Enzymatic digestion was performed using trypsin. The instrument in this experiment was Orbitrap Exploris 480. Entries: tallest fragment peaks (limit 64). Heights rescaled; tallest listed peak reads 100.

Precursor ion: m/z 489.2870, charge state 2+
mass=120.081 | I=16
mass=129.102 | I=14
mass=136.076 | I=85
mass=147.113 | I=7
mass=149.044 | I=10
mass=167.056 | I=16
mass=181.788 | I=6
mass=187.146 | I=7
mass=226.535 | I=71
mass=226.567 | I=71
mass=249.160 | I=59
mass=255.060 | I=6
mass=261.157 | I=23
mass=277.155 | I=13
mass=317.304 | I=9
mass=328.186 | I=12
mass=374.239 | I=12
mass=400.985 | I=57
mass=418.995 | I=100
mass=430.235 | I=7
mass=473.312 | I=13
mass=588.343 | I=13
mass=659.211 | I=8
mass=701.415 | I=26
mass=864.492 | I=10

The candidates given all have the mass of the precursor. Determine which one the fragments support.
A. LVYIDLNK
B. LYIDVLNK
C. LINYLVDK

LYIDVLNK, listed as B. b and y ions matched: 4 for A, 8 for B and 2 for C.

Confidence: 0.99
Matched peaks: 129.102: y1-H2O; 136.076: immonium Y; 147.113: y1; 249.160: a2; 261.157: y2; 277.155: b2; 328.186: int(IDV); 374.239: y3; 473.312: y4; 588.343: y5; 701.415: y6; 864.492: y7